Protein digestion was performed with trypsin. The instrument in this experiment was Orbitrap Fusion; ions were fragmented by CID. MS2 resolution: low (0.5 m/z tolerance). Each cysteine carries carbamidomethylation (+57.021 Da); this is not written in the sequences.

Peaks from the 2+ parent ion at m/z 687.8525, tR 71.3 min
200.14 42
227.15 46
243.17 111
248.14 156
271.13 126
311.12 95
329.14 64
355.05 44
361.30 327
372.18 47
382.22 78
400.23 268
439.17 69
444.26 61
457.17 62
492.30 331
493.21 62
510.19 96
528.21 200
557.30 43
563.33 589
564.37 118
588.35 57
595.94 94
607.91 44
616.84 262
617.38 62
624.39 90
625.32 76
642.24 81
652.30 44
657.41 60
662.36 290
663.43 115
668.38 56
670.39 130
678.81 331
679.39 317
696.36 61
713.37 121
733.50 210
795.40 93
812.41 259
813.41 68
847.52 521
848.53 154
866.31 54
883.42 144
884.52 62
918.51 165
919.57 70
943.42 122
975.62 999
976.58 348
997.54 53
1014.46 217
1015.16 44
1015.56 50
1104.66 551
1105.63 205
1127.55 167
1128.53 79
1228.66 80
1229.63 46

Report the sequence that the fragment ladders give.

The precursor, m/z 687.8525 with charge state 2+, has neutral mass 1373.690 Da.

y series, read from the C-terminus, beginning at water plus a proton (19.018):
y2 248.14: +229.12 = a gap consistent with D + N, or K/Q + T
y3 361.30: +113.16 = L/I
y4 492.30: +131.00 = M
y5 563.33: +71.03 = A
y6 662.36: +99.03 = V
y7 733.50: +71.14 = A
y8 847.52: +114.02 = N
y9 918.51: +70.99 = A
y10 975.62: +57.11 = G
y11 1104.66: +129.04 = E
Final y -> MH+: 270.04 = a gap consistent with N + R

b ladder (N-terminus first), start = proton (1.007):
b? 200.14: +199.13 = a gap consistent with A + K/Q
b? 271.13: +70.99 = A
b? 400.23: +129.10 = E
b? 457.17: +56.94 = G
b? 528.21: +71.04 = A
b? 642.24: +114.03 = N
b? 713.37: +71.13 = A
b? 812.41: +99.04 = V
b? 883.42: +71.01 = A
b? 1014.46: +131.04 = M
b? 1127.55: +113.09 = L/I
b? 1228.66: +101.11 = T
End of the b ladder to MH+ - H2O: 128.03 = K/Q

Putting the steps together: <199.13>AEGANAVAMLT(K/Q). This is not a full sequence. Any L could be I.

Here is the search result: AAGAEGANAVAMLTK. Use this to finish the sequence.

- AAG: calculated 199.096, observed 199.13
Peptide mass: 1373.697 Da (calculated).

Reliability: 99%
What each peak is: 248.14 is y2+, 361.30 is y3+, 492.30 is y4+, 563.33 is y5+, 662.36 is y6+, 733.50 is y7+, 847.52 is y8+, 918.51 is y9+, 975.62 is y10+, 1104.66 is y11+, 588.35 is y12++, 616.84 is y13++, 652.30 is y14++, 200.14 is b3+, 271.13 is b4+, 400.23 is b5+, 457.17 is b6+, 528.21 is b7+, 642.24 is b8+, 713.37 is b9+, 812.41 is b10+, 883.42 is b11+, 1014.46 is b12+, 1127.55 is b13+, 1228.66 is b14+, 607.91 is y13-H2O++, 382.22 is b5-H2O+, 439.17 is b6-H2O+, 510.19 is b7-H2O+, 696.36 is b9-NH3+, 795.40 is b10-NH3+, 866.31 is b11-NH3+, 997.54 is b12-NH3+, 243.17 is a4+, 372.18 is a5+, 678.81 is precursor-H2O++, 493.21 is y4+ 13C, 564.37 is y5+ 13C, 663.43 is y6+ 13C, 813.41 is b10+ 13C, 848.53 is y8+ 13C, 884.52 is b11+ 13C, 919.57 is y9+ 13C, 976.58 is y10+ 13C, 1105.63 is y11+ 13C, 1128.53 is b13+ 13C, 1229.63 is b14+ 13C